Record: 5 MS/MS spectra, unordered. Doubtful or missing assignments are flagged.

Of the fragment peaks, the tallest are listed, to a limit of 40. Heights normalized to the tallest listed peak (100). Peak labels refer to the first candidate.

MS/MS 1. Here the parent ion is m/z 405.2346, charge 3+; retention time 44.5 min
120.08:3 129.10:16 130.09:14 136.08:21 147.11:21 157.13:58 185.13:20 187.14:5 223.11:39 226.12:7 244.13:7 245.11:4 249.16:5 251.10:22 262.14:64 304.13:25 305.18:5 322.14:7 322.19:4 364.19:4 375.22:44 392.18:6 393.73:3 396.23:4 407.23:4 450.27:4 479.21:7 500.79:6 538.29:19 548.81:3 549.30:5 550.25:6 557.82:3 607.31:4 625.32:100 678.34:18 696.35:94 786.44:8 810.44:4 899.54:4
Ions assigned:
y1-H2O+ 129.10
y1-NH3+ 130.09
y1+ 147.11
y3+ 305.18
y7++ 393.73
y8++ 450.27
y9++ 500.79
y10-H2O++ 548.81
y10-NH3++ 549.30
y10++ 557.82
y7+ 786.44
y8+ 899.54
Ranking:
* VNTLIRPDGTK - good
Error: -0.5 ppm
Share of listed intensity explained: 13%

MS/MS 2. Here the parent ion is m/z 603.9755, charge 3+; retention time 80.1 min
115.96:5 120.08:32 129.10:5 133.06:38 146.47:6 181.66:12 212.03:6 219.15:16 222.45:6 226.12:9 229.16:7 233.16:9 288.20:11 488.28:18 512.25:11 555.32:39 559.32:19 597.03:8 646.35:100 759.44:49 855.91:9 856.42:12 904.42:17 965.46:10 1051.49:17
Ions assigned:
immonium F 120.08
a2+ 219.15
y2+ 288.20
y4+ 488.28
y5+ 559.32
y6+ 646.35
y7+ 759.44
b8+ 904.42
b9+ 1051.49
Ranking:
* VFDKDQNGFISAAELR - good
Error: -0.6 ppm
Share of listed intensity explained: 59%

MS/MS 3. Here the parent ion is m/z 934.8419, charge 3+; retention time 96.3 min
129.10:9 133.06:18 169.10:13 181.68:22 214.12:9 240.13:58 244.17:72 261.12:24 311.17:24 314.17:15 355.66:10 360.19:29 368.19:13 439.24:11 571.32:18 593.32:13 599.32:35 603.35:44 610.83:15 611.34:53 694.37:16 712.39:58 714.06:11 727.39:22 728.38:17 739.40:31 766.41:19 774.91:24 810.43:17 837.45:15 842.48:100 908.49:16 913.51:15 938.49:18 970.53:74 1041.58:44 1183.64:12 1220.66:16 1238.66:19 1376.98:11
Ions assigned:
y1-H2O+ 129.10
int(AP) 169.10
int(AAA) 214.12
int(APA) 240.13
y2+ 244.17
int(PY) 261.12
int(APAA) 311.17
b3+ 314.17
int(PYV) 360.19
b6-H2O+ 593.32
int(PAAPYV) 599.32
y5+ 603.35
b6+ 611.34
b7-H2O+ 694.37
b7+ 712.39
y8+ 842.48
b9+ 908.49
y9+ 913.51
y10+ 970.53
y11+ 1041.58
y13+ 1183.64
b13-H2O+ 1220.66
b13+ 1238.66
Ranking:
* LAEPTVTPVGTTAPAAAAAAAGAPAAPYVPK - good
Error: +2.7 ppm
Share of listed intensity explained: 72%

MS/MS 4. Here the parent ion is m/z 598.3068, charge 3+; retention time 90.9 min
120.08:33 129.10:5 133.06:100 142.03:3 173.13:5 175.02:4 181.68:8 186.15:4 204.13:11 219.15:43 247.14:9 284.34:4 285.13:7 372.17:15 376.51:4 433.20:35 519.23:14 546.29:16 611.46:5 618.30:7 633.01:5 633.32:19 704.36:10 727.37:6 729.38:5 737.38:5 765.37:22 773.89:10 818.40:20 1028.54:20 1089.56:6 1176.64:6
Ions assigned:
immonium F 120.08
y1-H2O+ 129.10
y2+ 204.13
a2+ 219.15
b2+ 247.14
int(HF) 285.13
int(YAH) 372.17
y5+ 433.20
int(YAHF) 519.23
y6+ 546.29
b5+ 618.30
y7+ 633.32
y8+ 704.36
a6+ 737.38
b6+ 765.37
y15++ 773.89
y9+ 818.40
y11+ 1028.54
b9+ 1089.56
Ranking:
* FVYAHFPINASIGGDGK - firm
Error: +2.3 ppm
Share of listed intensity explained: 66%

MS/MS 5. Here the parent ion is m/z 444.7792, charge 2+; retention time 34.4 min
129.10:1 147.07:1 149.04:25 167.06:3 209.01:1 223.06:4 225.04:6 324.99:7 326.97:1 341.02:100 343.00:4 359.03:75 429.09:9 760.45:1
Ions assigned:
y1-H2O+ 129.10
y8+ 760.45
Ranking:
* KAISIAASK - tentative

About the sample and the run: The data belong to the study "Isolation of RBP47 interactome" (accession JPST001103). Taxon: Arabidopsis thaliana. The study asks whether the stress granule protein TSN acts as a scaffold for stress granule composition in Arabidopsis. GFP-RBP47 protein complexes were immunoprecipitated from leaves of wild-type and tsn1 tsn2 double knockout plants under normal (23°C) or heat stress (39°C, 60 min) conditions. Free-GFP plants were the control, with two biological replicates. Protease used: trypsin. Data acquired on LTQ Orbitrap.